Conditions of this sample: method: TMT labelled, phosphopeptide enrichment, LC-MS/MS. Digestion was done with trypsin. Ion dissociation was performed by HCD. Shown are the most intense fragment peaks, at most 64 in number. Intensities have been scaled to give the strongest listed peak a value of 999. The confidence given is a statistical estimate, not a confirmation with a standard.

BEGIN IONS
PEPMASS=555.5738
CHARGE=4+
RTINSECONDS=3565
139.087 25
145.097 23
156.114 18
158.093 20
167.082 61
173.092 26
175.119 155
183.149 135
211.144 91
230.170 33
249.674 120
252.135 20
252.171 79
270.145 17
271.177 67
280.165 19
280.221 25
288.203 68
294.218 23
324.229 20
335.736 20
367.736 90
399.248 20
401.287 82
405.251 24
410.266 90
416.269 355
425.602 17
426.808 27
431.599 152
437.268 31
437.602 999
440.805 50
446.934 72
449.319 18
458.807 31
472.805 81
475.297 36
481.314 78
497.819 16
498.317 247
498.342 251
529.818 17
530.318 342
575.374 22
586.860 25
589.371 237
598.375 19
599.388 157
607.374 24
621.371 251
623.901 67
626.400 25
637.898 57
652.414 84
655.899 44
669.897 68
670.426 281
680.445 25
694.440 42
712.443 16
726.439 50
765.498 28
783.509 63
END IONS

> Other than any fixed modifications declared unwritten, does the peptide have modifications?
Yes. The peptide carries the following: a TMT 6/10/11-plex tag on the N-terminus, a TMT 6/10/11-plex tag on K1, oxidation on M2 and phosphorylation on S7.

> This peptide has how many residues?
15 residues.

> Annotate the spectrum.
145.097 (internal AT-CO), 158.093 (y1-NH3+), 173.092 (internal AT), 175.119 (y1+), 183.149 (internal PL-CO), 211.144 (internal PL), 230.170 (tag ion), 249.674 (y4++), 252.135 (internal ATP-H2O), 270.145 (internal ATP), 271.177 (y2-NH3+), 288.203 (y2+), 294.218 (b1++), 324.229 (internal PII), 367.736 (b2++), 401.287 (y3+), 472.805 (b4++), 475.297 (y9-H3PO4++), 481.314 (y4-NH3+), 498.342 (y4+), 530.318 (b5++), 586.860 (b6++), 599.388 (y5+), 621.371 (b7-H3PO4++), 652.414 (y6-H2O+), 669.897 (b8-H3PO4++), 670.426 (y6+), 726.439 (b9-H3PO4++), 765.498 (y7-H2O+), 783.509 (y7+)

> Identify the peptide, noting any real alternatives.
[TMT6plex]-K[TMT6plex]M[Oxidation]PLDLS[Phospho]PLATPIIR
Confidence: 0.99

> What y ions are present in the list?
y1, y2, y3, y4, y5, y6 and y7.

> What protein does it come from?
Cyclic AMP-dependent transcription factor ATF-2 (Atf2, P16951), residues 88 to 102; the same sequence is also encoded elsewhere (other genes: 1).

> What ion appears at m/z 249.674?
The ion observed at m/z 249.674 is y4++. It represents the last 4 residues (PIIR), charge 2+.